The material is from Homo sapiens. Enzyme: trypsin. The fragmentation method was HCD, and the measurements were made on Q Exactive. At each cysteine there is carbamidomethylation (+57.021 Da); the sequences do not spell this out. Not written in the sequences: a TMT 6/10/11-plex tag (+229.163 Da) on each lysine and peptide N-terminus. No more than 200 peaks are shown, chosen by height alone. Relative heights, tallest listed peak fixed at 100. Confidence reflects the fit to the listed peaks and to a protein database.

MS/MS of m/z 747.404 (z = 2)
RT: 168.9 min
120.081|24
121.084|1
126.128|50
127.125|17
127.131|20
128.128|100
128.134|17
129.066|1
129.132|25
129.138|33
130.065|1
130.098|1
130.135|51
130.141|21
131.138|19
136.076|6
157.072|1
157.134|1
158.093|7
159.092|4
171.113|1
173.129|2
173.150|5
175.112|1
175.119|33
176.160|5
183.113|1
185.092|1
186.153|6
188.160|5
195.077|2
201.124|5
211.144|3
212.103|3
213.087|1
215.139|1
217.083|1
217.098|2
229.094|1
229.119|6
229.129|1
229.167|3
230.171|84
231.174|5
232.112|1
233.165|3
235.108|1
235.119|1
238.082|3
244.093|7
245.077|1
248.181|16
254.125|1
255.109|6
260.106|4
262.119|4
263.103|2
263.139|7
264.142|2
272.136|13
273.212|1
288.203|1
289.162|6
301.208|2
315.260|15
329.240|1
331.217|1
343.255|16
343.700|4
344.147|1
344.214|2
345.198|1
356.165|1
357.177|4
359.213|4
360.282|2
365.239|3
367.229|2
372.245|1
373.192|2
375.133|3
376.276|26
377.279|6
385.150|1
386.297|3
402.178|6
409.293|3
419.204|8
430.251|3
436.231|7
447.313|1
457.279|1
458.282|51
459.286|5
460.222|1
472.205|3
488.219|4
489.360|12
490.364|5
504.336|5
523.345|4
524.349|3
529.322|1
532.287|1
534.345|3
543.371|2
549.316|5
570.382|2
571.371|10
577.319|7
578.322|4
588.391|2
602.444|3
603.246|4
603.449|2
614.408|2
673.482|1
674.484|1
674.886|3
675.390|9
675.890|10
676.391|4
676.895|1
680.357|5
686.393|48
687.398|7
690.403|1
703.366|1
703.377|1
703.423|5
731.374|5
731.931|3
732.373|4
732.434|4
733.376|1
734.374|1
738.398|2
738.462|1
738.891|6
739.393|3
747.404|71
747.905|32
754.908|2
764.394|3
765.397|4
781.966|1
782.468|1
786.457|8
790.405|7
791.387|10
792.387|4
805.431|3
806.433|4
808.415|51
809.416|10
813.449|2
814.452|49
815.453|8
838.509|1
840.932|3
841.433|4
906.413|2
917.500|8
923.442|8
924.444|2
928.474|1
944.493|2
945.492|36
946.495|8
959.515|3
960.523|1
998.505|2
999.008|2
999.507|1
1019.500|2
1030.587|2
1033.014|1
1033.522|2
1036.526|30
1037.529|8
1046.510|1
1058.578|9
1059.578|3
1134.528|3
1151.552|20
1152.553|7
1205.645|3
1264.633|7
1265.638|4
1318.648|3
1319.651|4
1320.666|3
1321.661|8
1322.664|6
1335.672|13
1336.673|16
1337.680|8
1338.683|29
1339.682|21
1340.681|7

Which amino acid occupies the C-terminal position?
Arginine [R].

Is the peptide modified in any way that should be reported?
No, none to report.

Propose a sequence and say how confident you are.
1) LDIDQMIFNR: 99%

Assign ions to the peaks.
imm. F (120.081), imm. F isotope (121.084), reporter ion (126.128), reporter ion (127.125), reporter ion (127.131), reporter ion (128.128), reporter ion (128.134), reporter ion (129.132), reporter ion (129.138), reporter ion (130.135), reporter ion (130.141), reporter ion (131.138), y1-NH3+ (158.093), y1+ (175.119), internal DI-CO (201.124), internal DI (229.119), intact tag (230.171), intact tag isotope (231.174), internal QM-CO (232.112), internal DQ (244.093), internal QM (260.106), internal FN (262.119), y2-NH3+ (272.136), y2+ (289.162), a1+ (315.260), b1+ (343.255), internal DID (344.147), internal IDQ (357.177), internal QMI (373.192), internal DQM (375.133), y3-NH3+ (419.204), y3+ (436.231), b2+ (458.282), b2+ isotope (459.286), internal DIDQ (472.205), internal IDQM (488.219), y4-NH3+ (532.287), a3+ (543.371), y4+ (549.316), b3+ (571.371), y5+ (680.357), b4+ (686.393), b4+ isotope (687.398), precursor-H2O++ (738.398), precursor-NH3++ (738.891), precursor-NH3++ isotope (739.393), precursor++ (747.404), precursor++ isotope (747.905), a5+ (786.457), y6-NH3+ (791.387), y6-NH3+ isotope (792.387), y6+ (808.415), y6+ isotope (809.416), b5+ (814.452), b5+ isotope (815.453), y7-NH3+ (906.413), a6+ (917.500), y7+ (923.442), y7+ isotope (924.444), b6-NH3+ (928.474), b6+ (945.492), b6+ isotope (946.495), y8-NH3+ (1019.500), a7+ (1030.587), y8+ (1036.526), y8+ isotope (1037.529), b7+ (1058.578), b7+ isotope (1059.578), y9-NH3+ (1134.528), y9+ (1151.552), y9+ isotope (1152.553), b8+ (1205.645)

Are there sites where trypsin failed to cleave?
It has none.

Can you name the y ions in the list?
y1, y2, y3, y4, y5, y6, y7, y8 and y9.